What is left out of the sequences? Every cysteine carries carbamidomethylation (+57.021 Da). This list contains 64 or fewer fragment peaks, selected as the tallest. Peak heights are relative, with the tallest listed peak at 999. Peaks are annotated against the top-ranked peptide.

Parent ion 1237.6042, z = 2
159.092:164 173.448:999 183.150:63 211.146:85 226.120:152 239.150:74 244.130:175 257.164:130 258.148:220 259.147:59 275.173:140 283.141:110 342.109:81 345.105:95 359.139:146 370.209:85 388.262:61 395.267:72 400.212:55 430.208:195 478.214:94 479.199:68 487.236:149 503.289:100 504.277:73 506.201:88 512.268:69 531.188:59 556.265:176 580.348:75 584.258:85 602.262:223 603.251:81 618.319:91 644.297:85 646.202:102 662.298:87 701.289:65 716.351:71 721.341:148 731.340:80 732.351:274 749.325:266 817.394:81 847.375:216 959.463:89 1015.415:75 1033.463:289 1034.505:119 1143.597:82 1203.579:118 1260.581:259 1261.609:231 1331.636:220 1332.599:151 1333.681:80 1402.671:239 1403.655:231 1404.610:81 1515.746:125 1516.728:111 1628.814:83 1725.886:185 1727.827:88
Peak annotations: imm W 159.092, int(PI-CO) 183.150, int(PI) 211.146, b2-H2O 226.120, b2 244.130, y2-H2O 257.164, y2-NH3 258.148, y2 275.173, int(DND) 345.105, int(WGD) 359.139, y3 388.262, int(PIIA) 395.267, b3 430.208, b4 487.236, y4 503.289, int(WDND) 531.188, b5-H2O 584.258, b5 602.262, y5 618.319, y6 732.351, b6 749.325, y7 847.375, b8 959.463, y8 1033.463, b10 1143.597, y10 1203.579, y11 1260.581, y12 1331.636, y13 1402.671, y14 1515.746, y15 1628.814, y16 1725.886
Call: DKWGDFPIIAAGGIWDNDDIQK
Confidence in the match: near certain, 99%
Mods: none | Formula: C113H164N28O35 | Bonds covered: 18 of 21 | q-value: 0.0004 | Source protein: Oxidoreductase, 2-nitropropane dioxygenase family protein (HMPREF0397_0307, D5RAS2) | Stretches of unproven order: D1-K2, G13-I14, Q21-K22

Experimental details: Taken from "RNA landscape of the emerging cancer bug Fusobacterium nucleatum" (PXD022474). Sample: Fusobacterium nucleatum subsp. nucleatum ATCC 23726. Conditions of this sample: strain: ATCC 23726. Digestion: trypsin. Acquired on Orbitrap Fusion with HCD.